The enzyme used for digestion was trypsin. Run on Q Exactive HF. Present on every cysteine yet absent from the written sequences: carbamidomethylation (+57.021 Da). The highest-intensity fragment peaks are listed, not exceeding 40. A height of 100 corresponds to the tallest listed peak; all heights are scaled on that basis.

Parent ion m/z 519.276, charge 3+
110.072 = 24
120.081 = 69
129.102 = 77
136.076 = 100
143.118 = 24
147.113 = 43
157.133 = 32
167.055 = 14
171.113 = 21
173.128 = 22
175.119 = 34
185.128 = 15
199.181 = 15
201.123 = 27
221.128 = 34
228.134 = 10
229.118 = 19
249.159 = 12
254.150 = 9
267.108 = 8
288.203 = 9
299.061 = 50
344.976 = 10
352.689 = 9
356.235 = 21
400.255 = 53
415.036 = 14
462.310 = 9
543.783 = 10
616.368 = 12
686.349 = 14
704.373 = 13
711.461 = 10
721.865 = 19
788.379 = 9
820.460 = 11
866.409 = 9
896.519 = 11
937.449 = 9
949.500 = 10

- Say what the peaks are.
  immonium H	110.072
immonium F	120.081
y1-H2O	129.102
y1	147.113
a2	157.133
b2	185.128
int(AGV)	228.134
int(VPG)	254.150
y4	400.255
y10++	543.783
y13++	686.349
y14++	721.865
y8	820.460
y9	949.500

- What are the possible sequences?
  IAGVEHEFSSVPGVK (99%)

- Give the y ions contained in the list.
  y1, y4, y8, y9, y10, y13 and y14.

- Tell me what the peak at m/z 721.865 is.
  The peak at m/z 721.865 belongs to y14++, i.e. the last 14 residues (AGVEHEFSSVPGVK), charge 2+.

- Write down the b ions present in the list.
  b2.

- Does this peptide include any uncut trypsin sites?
  Missed sites: 0.